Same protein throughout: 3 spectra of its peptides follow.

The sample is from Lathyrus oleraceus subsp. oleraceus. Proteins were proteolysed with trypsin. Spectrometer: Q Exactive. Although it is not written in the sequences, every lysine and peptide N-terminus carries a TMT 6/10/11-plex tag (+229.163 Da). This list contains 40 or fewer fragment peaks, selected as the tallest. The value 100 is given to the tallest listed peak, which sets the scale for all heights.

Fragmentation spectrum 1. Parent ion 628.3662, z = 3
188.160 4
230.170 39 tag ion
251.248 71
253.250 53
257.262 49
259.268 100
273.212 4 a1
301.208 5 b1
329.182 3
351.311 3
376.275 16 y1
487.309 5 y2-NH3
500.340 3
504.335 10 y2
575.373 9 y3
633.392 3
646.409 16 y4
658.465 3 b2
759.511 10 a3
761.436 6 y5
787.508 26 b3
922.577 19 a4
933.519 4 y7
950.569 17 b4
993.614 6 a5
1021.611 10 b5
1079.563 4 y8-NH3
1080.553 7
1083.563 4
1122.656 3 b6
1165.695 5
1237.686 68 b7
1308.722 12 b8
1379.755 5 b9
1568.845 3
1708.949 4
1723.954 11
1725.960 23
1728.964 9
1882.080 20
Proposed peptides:
- AKEYATDAAQK (prob. 99%)

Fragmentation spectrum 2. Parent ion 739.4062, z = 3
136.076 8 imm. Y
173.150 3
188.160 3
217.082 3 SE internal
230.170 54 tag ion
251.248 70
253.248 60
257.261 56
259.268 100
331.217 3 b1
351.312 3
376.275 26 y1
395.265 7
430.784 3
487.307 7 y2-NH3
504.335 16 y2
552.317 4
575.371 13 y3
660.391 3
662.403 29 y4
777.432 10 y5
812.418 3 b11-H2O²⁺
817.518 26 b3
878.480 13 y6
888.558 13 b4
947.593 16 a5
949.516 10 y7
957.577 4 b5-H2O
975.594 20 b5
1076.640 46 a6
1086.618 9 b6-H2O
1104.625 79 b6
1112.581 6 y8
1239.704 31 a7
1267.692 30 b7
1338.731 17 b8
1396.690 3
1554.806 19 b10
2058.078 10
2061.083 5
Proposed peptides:
- TKEASEYATDSAQK (prob. 99%)

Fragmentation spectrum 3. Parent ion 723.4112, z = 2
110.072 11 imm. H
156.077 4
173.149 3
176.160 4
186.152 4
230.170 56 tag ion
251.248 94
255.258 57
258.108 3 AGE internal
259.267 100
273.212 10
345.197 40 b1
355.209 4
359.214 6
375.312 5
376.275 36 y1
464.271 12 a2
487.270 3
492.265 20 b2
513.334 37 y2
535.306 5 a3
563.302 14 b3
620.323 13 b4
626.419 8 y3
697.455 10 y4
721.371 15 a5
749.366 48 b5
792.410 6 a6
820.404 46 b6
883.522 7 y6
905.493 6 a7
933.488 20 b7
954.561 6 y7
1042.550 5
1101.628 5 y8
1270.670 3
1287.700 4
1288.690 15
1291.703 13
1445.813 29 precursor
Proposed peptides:
- DFAGEALHK (prob. 99%)

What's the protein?
Uncharacterized protein (KIW84_040763, A0A9D5AKI1, Pisum sativum).

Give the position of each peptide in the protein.
DFAGEALHK (178-186), AKEYATDAAQK (187-197), TKEASEYATDSAQK (414-427).

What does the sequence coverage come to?
The peptides cover 34 of the 460 residues, i.e. 7%.